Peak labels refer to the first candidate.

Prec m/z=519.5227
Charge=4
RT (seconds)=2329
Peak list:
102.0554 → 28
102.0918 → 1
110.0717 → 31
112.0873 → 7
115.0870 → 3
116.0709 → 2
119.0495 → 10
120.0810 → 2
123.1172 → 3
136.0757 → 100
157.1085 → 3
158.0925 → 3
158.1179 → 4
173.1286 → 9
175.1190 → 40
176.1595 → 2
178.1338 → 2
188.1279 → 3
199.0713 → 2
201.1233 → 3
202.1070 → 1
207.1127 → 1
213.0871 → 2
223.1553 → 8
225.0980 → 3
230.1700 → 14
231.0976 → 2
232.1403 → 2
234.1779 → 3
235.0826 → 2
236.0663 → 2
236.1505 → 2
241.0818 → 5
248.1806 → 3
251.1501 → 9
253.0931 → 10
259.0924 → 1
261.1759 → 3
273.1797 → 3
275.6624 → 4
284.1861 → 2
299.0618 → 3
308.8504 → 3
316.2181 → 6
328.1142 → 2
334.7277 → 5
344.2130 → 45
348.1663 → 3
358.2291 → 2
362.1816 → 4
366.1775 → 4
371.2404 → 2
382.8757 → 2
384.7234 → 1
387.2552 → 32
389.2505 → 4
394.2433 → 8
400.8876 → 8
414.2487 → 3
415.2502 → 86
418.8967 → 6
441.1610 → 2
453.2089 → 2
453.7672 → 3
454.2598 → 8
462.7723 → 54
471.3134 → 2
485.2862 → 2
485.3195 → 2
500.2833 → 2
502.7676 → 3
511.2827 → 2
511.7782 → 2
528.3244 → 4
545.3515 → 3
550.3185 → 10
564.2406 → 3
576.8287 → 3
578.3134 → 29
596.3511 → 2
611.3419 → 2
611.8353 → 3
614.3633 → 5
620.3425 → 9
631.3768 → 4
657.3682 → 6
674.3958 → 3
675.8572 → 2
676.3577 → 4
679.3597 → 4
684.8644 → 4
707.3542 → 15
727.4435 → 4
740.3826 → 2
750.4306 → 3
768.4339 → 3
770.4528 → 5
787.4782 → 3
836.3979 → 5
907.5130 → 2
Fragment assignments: 175.1190 -> y1 +R, 545.3515 -> y4 +TLR, 273.1797 -> y4++, 674.3958 -> y5 +E, 787.4782 -> y6 +L, 394.2433 -> y6++, 462.7723 -> y7++ +H, 308.8504 -> y7+++, 576.8287 -> y9++ +LD, 620.3425 -> y10++ +S, 684.8644 -> y11++ +E, 344.2130 -> b1 +(tmt)-N, 415.2502 -> b2 +A, 578.3134 -> b3 +Y, 707.3542 -> b4 +E, 836.3979 -> b5 +E, 157.1085 -> y1-H2O, 158.0925 -> y1-NH3, 528.3244 -> y4-NH3, 657.3682 -> y5-NH3, 770.4528 -> y6-NH3, 907.5130 -> y7-NH3, 453.7672 -> y7-H2O++, 454.2598 -> y7-NH3++, 511.2827 -> y8-H2O++, 611.3419 -> y10-H2O++, 611.8353 -> y10-NH3++, 675.8572 -> y11-H2O++, 676.3577 -> y11-NH3++, 740.3826 -> y12-H2O++, 316.2181 -> a1, 387.2552 -> a2, 550.3185 -> a3, 679.3597 -> a4, 173.1286 -> int SL-CO, 201.1233 -> int SL, 213.0871 -> int ET-H2O, 223.1553 -> int HL-CO, 225.0980 -> int DH-CO, 231.0976 -> int ET, 241.0818 -> int EE-H2O, 251.1501 -> int HL, 253.0931 -> int DH, 259.0924 -> int EE, 366.1775 -> int LDH, 371.2404 -> int TLR, 453.2089 -> int SLDH, 500.2833 -> int ETLR, 102.0554 -> imm(E), 110.0717 -> imm(H), 112.0873 -> imm(R-NH3), 136.0757 -> imm(Y), 230.1700 -> cleaved tag
Candidate: (tmt)-NAYEESLDHLETLRR (prob. 0.99)
PTMs: a TMT 6/10/11-plex tag on the N-terminus
Elemental formula: C86[13C]4H144N25[15N]O30
Calculated mass: 2074.0646 Da
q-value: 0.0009
Protein: Myosin-8 (Myh8, P13542)
Location: 1489-1503
Precursor neutral mass: 2074.062 Da
Order not fixed by the main ion series: L7-D8, T12-R14

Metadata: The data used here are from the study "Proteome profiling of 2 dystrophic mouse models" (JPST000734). organism=Mus musculus. Experimental condition: strain: C57BL/6 background; material: tibialis anterior muscle; health: mixed: healthy and Duchenne muscular dystrophy models; multiplexed genotypes: wild type, mdx, mdx52 (3 mice each); fraction: IEF fraction 68. Proteins were cut into peptides with trypsin. Fragment spectra were generated by HCD and measured on Q Exactive.